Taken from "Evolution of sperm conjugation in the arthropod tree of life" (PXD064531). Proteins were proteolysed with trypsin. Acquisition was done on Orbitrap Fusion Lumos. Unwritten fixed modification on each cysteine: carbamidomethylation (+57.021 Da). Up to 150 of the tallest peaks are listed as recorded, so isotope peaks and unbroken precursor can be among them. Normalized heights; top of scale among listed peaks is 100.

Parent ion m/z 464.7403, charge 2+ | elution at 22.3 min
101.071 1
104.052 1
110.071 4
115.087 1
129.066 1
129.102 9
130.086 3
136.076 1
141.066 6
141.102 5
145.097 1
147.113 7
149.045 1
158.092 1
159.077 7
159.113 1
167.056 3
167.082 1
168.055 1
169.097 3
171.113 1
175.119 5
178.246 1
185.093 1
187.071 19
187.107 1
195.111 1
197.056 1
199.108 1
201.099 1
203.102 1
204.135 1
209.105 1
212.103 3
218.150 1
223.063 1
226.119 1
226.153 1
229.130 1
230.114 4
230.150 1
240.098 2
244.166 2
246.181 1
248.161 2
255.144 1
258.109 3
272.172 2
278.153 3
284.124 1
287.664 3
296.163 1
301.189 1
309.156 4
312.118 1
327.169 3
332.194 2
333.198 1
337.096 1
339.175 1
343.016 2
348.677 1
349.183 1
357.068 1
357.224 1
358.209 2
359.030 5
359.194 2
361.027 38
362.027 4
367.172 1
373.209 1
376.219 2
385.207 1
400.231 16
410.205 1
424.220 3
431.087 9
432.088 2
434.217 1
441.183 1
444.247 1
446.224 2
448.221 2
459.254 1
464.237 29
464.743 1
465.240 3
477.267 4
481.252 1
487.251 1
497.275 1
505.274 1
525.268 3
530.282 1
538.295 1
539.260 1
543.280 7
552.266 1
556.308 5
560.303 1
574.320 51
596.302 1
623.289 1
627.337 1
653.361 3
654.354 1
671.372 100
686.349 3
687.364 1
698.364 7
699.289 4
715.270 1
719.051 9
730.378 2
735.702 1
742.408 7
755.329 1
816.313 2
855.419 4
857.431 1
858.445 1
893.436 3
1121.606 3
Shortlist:
- ADAPPTQTK (near certain)
Mods: none | Calculated mass: 927.4662 Da | Backbone bonds with an ion: 8 of 8 | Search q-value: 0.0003 | Protein: NADH dehydrogenase [ubiquinone] flavoprotein 1, mitochondrial (g.26232, A0A1B6GR77) | Precursor neutral mass: 927.466 Da | Peptide ends: one end was not made by the enzyme | Residues the ladder does not order: none
Identified fragments:
671.372 y6
574.320 y5
187.071 b2
129.102 y1-H2O
742.408 y7
159.077 a2
147.113 y1
141.102 internal AP-CO
556.308 y5-H2O
477.267 y4
309.156 internal PTQ-H2O
230.114 a3
130.086 y1-NH3
327.169 internal PTQ
287.664 y5²⁺
424.220 internal PPTQ
653.361 y6-H2O
525.268 internal PPTQT
169.097 internal AP
258.109 b3
240.098 b3-H2O
248.161 y2
376.219 y3
358.209 y3-H2O
359.194 y3-NH3
857.431 y8
459.254 y4-H2O
101.071 imm. Q
230.150 y2-H2O
284.124 internal DAP
171.113 internal PT-CO
195.111 internal PP
296.163 internal PPT
464.743 prec²⁺
199.108 internal PT